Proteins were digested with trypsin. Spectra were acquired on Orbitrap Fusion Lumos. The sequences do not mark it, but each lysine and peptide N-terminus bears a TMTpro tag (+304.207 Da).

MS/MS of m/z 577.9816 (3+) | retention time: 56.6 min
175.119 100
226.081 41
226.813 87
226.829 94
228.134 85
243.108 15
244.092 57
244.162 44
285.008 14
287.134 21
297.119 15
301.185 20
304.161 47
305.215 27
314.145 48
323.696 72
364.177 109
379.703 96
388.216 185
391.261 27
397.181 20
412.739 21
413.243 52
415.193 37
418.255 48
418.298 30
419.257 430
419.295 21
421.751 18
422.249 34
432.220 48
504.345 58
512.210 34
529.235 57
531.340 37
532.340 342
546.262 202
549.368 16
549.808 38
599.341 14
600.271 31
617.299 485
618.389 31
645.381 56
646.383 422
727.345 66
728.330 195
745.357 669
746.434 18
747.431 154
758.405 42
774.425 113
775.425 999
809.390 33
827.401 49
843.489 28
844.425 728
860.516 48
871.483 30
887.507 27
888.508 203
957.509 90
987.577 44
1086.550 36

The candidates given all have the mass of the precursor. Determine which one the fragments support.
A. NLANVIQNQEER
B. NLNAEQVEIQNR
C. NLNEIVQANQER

Which one? C, NLNEIVQANQER. b and y ions with a match: 4 for A, 6 for B and 15 for C.

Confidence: 99%
Peak identities:
y(1): 175.119
NE-H2O internal: 226.081
LN internal: 228.134
NQ internal: 243.108
NE internal: 244.092
y(2)-NH3: 287.134
y(2): 304.161
tag ion: 305.215
QAN internal: 314.145
y(6)-H2O++: 364.177
a(1): 391.261
y(3)-NH3: 415.193
b(1): 419.257
y(3): 432.220
a(2): 504.345
y(4)-NH3: 529.235
b(2): 532.340
y(4): 546.262
y(5)-NH3: 600.271
y(5): 617.299
a(3): 618.389
b(3): 646.383
y(6)-H2O: 727.345
y(6)-NH3: 728.330
y(6): 745.357
a(4): 747.431
b(4)-NH3: 758.405
b(4): 775.425
y(7)-NH3: 827.401
y(7): 844.425
a(5): 860.516
b(5)-NH3: 871.483
b(5): 888.508
y(8): 957.509
b(6): 987.577
y(9): 1086.550